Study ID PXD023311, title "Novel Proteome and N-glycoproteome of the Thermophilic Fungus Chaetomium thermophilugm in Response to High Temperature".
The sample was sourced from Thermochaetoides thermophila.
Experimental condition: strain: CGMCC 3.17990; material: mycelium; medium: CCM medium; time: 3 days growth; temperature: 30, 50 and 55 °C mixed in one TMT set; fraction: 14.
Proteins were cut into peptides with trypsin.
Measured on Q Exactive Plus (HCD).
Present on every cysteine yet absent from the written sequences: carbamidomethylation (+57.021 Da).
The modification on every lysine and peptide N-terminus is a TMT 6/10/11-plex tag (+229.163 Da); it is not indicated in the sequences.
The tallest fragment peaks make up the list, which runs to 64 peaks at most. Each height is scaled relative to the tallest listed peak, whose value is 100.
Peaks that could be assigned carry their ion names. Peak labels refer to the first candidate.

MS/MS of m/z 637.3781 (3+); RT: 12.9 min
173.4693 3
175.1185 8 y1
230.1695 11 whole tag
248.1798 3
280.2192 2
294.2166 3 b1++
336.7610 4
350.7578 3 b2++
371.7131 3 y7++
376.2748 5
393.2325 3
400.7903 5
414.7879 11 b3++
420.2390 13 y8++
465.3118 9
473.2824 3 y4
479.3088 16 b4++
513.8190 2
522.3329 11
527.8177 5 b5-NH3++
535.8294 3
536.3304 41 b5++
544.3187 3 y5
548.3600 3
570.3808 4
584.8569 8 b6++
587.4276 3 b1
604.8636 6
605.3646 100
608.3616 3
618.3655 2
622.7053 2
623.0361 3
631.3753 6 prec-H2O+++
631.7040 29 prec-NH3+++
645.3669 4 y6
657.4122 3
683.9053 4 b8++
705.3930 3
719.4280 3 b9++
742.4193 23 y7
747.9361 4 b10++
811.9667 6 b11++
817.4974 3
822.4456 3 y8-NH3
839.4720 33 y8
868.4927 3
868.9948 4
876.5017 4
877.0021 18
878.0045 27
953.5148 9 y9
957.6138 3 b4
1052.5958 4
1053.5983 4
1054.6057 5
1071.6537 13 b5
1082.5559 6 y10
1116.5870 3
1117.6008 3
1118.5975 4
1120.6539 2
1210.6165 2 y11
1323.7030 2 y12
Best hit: KLQENPPTAGQIR (prob. 99%)
Elemental formula: C78[13C]8H146N22[15N]2O24
Calculated monoisotopic mass: 1909.1151 Da
Mass error: -1.4 ppm
Matched intensity: 52%
Measured neutral mass: 1909.112 Da
Residues the ladder does not order: none